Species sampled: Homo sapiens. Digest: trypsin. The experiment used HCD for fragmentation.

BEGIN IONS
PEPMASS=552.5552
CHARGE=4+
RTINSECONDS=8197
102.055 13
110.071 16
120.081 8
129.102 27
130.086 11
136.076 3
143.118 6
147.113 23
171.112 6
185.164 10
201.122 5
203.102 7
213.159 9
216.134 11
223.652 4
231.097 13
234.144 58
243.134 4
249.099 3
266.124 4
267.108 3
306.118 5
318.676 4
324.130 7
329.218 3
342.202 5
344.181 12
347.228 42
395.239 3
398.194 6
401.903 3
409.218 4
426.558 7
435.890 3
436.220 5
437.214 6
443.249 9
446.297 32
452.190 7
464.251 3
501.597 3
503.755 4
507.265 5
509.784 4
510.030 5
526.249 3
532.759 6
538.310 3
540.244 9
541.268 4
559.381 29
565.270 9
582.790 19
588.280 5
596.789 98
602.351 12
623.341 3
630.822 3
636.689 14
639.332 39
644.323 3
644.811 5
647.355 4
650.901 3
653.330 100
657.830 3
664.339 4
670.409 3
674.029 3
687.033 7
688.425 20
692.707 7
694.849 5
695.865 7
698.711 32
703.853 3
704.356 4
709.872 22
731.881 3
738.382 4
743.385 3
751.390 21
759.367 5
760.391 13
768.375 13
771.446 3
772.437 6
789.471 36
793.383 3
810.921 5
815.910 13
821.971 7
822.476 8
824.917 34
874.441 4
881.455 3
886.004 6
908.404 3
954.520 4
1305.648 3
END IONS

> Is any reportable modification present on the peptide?
None.

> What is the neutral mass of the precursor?
Applying (m/z − 1.00728) × 4 yields 2206.192 Da.

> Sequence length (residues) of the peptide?
The peptide is 19 residues long.

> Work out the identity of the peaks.
147.113,y1
234.144,y2
347.228,y3
446.297,y4
223.652,y4^2+
559.381,y5
688.425,y6
789.471,y7
395.239,y7^2+
772.437,y13^2+
821.971,y14^2+
886.004,y15^2+
636.689,y16^3+
510.030,y17^4+
698.711,y18^3+
171.112,b2
437.214,b4
565.270,b5
664.339,b6
793.383,b7
908.404,b8
532.759,b9^2+
596.789,b10^2+
398.194,b10^3+
1305.648,b11
653.330,b11^2+
435.890,b11^3+
709.872,b12^2+
760.391,b13^2+
507.265,b13^3+
824.917,b14^2+
881.455,b15^2+
129.102,y1-H2O
130.086,y1-NH3
216.134,y2-H2O
329.218,y3-H2O
670.409,y6-H2O
588.280,b10-NH3^2+
644.323,b11-H2O^2+
644.811,b11-NH3^2+
751.390,b13-H2O^2+
815.910,b14-H2O^2+
143.118,a2
409.218,a4
185.164,internal-LV-CO
201.122,internal-IS
203.102,internal-TE-CO
213.159,internal-LV
231.097,internal-TE
243.134,internal-EL
249.099,internal-EH-H2O
266.124,internal-HQ
267.108,internal-EH
306.118,internal-GEH-H2O
324.130,internal-GEH
342.202,internal-ELV
344.181,internal-ITE
443.249,internal-TELV
452.190,internal-GEHQ
102.055,Imm-E
110.071,Imm-H
822.476,y14^2+ iso1

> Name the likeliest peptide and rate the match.
1. IGEHQVEDRQLITELVISK, probability 0.99